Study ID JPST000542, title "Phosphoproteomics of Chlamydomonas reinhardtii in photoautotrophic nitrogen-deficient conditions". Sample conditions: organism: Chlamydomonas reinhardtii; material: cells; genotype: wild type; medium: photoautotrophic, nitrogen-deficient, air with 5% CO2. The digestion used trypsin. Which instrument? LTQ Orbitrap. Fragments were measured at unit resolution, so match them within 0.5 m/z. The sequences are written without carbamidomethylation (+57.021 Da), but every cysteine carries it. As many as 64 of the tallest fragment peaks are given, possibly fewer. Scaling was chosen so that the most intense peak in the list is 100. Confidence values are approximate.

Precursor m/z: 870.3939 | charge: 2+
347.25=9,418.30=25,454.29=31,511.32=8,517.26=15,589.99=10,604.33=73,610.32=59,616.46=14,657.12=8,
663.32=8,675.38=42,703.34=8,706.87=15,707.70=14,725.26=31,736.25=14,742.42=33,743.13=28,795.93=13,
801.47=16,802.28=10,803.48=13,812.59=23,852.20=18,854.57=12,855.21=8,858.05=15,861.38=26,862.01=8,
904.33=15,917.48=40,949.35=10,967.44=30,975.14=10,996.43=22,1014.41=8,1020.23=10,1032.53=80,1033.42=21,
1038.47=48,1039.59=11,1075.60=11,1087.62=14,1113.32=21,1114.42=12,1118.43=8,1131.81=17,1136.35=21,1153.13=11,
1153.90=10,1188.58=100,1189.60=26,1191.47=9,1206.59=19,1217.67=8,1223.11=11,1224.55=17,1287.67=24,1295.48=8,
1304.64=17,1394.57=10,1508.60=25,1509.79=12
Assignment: LGS[+79.9663]DVGVDELASVADGR (99%)
Mods: phosphorylation on S3; Precursor error: -2.4 ppm; Backbone bonds with an ion: 10 of 16; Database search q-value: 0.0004; Precursor neutral mass: 1738.773 Da; Order not shown by the fragments: L1-D4, G6-V7, E9-L10, G16-R17
Marked peaks: y3 at 347.25, y4 at 418.30, y5 at 517.26, y6 at 604.33, y7 at 675.38, y9 at 917.48, y10 at 1032.53, y12 at 1188.58, y13 at 1287.67, b11 at 1136.35, b15 at 1508.60, y10-H2O at 1014.41, b5-H3PO4 at 454.29, b6-H3PO4 at 511.32, b7-H3PO4 at 610.32, b8-H3PO4 at 725.26, b10-H3PO4 at 967.44, b11-H3PO4 at 1038.47, b11-H2O at 1118.43, b13-H3PO4 at 1224.55, b13-H2O at 1304.64, p-H2O^2 at 861.38, y10+i at 1033.42, b11-H3PO4+i at 1039.59, y12+i at 1189.60, b15+i at 1509.79